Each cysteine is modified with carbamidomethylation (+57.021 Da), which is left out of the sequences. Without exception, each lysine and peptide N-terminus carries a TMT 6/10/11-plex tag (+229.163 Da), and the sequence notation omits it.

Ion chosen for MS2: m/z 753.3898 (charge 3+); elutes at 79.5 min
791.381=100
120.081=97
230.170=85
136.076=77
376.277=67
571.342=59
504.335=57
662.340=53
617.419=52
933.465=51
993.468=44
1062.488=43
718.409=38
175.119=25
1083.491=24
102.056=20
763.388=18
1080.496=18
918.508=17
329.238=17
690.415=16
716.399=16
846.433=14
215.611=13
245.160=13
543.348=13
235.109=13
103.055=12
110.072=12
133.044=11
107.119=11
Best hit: VQNFCDSFLDGELQK
P(correct): 0.90
Mods: only the fixed ones
Theoretical neutral mass: 2257.1455 Da
Share of listed intensity explained: 60%
Bond coverage: 9 of 14
Source protein: Endoplasmic reticulum resident protein 27 isoform X1 (erp27, A0AC58JSX4)
Residues: 291-305
Taxon: Danio rerio
Observed mass: 2257.148 Da
Order not shown by the fragments: Q2-N3, C5-D6, F8-L9, D10-E12
Assigned peaks:
m/z 376.277: y(1)
m/z 504.335: y(2)
m/z 617.419: y(3)
m/z 918.508: y(6)
m/z 329.238: b(1)
m/z 571.342: b(3)
m/z 718.409: b(4)
m/z 993.468: b(6)
m/z 1080.496: b(7)
m/z 1062.488: b(7)-H2O
m/z 543.348: a(3)
m/z 690.415: a(4)
m/z 235.109: internal-SF
m/z 102.056: imm. E
m/z 120.081: imm. F
m/z 133.044: imm. C(cam)
m/z 230.170: whole tag

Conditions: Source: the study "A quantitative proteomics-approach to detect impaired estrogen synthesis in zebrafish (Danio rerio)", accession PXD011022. In terms of species, the sample is from Danio rerio. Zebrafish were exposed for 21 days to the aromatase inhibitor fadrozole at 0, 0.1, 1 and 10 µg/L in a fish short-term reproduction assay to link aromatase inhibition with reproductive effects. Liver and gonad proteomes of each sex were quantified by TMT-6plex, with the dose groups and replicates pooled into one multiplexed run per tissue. Experimental condition: material: testis; time: 21 days exposure. Enzyme used for proteolysis: trypsin. Spectra from Q Exactive.